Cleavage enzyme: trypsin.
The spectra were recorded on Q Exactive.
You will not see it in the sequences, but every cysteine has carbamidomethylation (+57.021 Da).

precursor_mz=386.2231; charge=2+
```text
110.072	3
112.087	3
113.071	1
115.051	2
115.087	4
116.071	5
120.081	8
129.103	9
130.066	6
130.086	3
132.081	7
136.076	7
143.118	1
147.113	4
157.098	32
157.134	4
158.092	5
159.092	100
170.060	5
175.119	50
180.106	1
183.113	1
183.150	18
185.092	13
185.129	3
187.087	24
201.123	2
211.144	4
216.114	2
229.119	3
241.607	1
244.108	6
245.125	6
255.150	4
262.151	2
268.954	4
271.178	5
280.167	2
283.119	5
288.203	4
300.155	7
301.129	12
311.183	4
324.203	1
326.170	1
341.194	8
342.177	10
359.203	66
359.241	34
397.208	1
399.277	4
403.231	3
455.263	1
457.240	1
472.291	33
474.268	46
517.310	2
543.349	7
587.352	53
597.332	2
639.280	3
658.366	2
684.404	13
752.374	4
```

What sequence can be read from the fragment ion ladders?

The 2+ precursor ion, m/z 386.2231, has neutral mass 770.432 Da.

y ladder from the C-terminus, baseline water + proton = 19.018:
y1 175.119: +156.101 = R
y2 288.203: +113.084 = L/I
y3 359.241: +71.038 = A
y4 474.268: +115.027 = D
y5 587.352: +113.084 = L/I
y6 684.404: +97.052 = P
Final y -> MH+: 87.03 = S

The b ladder begins at 1.007 (a proton) and is read from the N-terminus:
b2 185.092: +184.085 = possibly P + S (order not shown)
b? 597.332: +412.240 = a gap of unknown composition
Gap between the last b ion and the whole peptide (MH+, less water): 156.10 = R

So the match is SPLDAIR, and its mass works out to 770.429 Da. These steps cannot tell L from I.

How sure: 0.99
Ion assignments: {"y1": 175.119, "y2": 288.203, "y3": 359.241, "y4": 474.268, "y5": 587.352, "y6": 684.404, "b2": 185.092, "b6": 597.332, "y1-NH3": 158.092, "y2-NH3": 271.178, "y4-NH3": 457.240, "b3-H2O": 280.167, "a2": 157.098, "int. LDA": 300.155, "int. PLD": 326.170, "int. PLDA": 397.208, "immonium R-NH3": 112.087}
Further peaks fit a co-eluting peptide: GGWLPSR/2 at m/z 386.71, with b2 115.051, y2 262.151, b3 301.129, y3 359.203, y4 472.291, y5 658.366